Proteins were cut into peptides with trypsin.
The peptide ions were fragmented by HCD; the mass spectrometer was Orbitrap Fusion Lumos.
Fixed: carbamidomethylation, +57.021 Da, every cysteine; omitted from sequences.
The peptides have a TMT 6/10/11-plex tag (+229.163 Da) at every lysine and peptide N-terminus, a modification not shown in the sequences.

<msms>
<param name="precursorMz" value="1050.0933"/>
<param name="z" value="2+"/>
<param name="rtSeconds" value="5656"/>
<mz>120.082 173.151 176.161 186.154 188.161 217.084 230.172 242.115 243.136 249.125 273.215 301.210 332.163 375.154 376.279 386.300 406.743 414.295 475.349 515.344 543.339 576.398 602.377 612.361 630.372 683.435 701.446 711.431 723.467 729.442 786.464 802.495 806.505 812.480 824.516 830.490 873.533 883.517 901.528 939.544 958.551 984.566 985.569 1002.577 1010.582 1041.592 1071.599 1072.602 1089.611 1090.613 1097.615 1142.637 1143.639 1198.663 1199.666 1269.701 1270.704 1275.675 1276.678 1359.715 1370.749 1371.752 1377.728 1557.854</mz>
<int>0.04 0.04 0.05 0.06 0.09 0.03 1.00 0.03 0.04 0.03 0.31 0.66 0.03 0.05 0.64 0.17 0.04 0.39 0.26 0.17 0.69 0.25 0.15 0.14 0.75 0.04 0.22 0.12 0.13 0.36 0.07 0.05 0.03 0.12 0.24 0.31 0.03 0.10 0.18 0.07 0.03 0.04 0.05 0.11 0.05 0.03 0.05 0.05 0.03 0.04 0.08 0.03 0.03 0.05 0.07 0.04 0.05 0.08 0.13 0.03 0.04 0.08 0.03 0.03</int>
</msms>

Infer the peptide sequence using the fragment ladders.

Converting the precursor at m/z 1050.0933 (2+) to neutral mass gives 2098.172 Da.

The y series goes from the C-terminus, and its starting value is water plus a proton (19.018):
y1 376.279: +357.261 = K(+229.16)
y2 475.349: +99.070 = V
y3 576.398: +101.049 = T
y4 723.467: +147.069 = F
y5 824.516: +101.049 = T
y6 939.544: +115.028 = D
y7 1010.582: +71.038 = A
y8 1097.615: +87.033 = S
y9 1198.663: +101.048 = T
y10 1269.701: +71.038 = A
y11 1370.749: +101.048 = T
From: last y ion; to: whole peptide (MH+); difference: 728.43 = a gap, not read here

Series: b; read from: N-terminus; start: a proton (1.007):
b1 301.210: +300.203 = A with the terminal +229.16
b2 414.295: +113.085 = L/I
b3 543.339: +129.044 = E
b4 630.372: +87.033 = S
b5 729.442: +99.070 = V
b6 830.490: +101.048 = T
b7 901.528: +71.038 = A
b8 1002.577: +101.049 = T
b9 1089.611: +87.034 = S
b? 1275.675: +186.064 = tentatively W, or A + D, or E + G, order unknown

For the matched peptide, ALESVTATSADTFTVK, the calculated mass is 2098.156 Da. The masses do not tell L from I, so that choice is not read from the ladders.

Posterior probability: 0.99
Peak labels: 120.082 (imm F), 217.084 (internal ES), 230.172 (intact tag), 243.136 (internal LE), 249.125 (internal TF), 273.215 (a(1)), 301.210 (b(1)), 375.154 (internal TSAD), 376.279 (y(1)), 386.300 (a(2)), 414.295 (b(2)), 475.349 (y(2)), 515.344 (a(3)), 543.339 (b(3)), 576.398 (y(3)), 602.377 (a(4)), 612.361 (b(4)-H2O), 630.372 (b(4)), 701.446 (a(5)), 711.431 (b(5)-H2O), 723.467 (y(4)), 729.442 (b(5)), 802.495 (a(6)), 806.505 (y(5)-H2O), 812.480 (b(6)-H2O), 824.516 (y(5)), 830.490 (b(6)), 873.533 (a(7)), 883.517 (b(7)-H2O), 901.528 (b(7)), 939.544 (y(6)), 984.566 (b(8)-H2O), 985.569 (b(8)-H2O M+1), 1002.577 (b(8)), 1010.582 (y(7)), 1041.592 (parent-NH3(2+)), 1071.599 (b(9)-H2O), 1072.602 (b(9)-H2O M+1), 1089.611 (b(9)), 1097.615 (y(8)), 1142.637 (b(10)-H2O), 1143.639 (b(10)-H2O M+1), 1198.663 (y(9)), 1199.666 (y(9) M+1), 1269.701 (y(10)), 1270.704 (y(10) M+1), 1275.675 (b(11)), 1276.678 (b(11) M+1), 1370.749 (y(11))